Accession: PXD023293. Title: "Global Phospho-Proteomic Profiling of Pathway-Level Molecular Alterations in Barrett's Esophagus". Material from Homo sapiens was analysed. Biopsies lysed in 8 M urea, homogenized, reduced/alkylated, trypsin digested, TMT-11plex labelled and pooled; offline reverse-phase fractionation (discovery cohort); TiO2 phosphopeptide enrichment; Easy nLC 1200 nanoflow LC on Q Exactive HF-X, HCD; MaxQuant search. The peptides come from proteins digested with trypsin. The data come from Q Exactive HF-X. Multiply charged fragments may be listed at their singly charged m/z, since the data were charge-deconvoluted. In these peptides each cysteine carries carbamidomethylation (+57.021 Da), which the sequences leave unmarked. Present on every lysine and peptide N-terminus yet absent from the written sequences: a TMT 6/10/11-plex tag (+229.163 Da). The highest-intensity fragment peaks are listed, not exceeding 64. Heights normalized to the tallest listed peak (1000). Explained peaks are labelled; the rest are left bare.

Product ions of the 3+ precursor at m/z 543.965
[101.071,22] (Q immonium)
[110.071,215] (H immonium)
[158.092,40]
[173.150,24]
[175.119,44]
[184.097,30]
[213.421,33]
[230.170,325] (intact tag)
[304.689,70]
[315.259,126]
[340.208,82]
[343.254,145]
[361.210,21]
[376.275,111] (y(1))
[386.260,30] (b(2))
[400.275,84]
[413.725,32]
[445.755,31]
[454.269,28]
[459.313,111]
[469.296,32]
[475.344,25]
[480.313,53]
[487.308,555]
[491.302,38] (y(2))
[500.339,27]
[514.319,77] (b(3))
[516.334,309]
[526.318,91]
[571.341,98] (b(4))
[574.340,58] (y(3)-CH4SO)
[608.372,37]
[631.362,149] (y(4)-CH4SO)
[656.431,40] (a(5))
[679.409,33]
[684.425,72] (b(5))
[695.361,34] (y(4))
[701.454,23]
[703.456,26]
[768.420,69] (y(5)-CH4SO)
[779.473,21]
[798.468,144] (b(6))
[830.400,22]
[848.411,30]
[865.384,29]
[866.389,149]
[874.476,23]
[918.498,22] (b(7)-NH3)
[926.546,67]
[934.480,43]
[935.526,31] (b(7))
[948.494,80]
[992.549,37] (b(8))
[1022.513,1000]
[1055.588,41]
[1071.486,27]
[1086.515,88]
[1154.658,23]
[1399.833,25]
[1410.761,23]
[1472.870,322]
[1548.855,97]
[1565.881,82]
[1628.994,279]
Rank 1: GVQGLNHGM[Oxidation]DK (90%)
Monoisotopic mass: 1628.8710 Da
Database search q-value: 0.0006
Species: Homo sapiens
Precursor neutral mass: 1628.873 Da
Residues the ladder does not order: G1-V2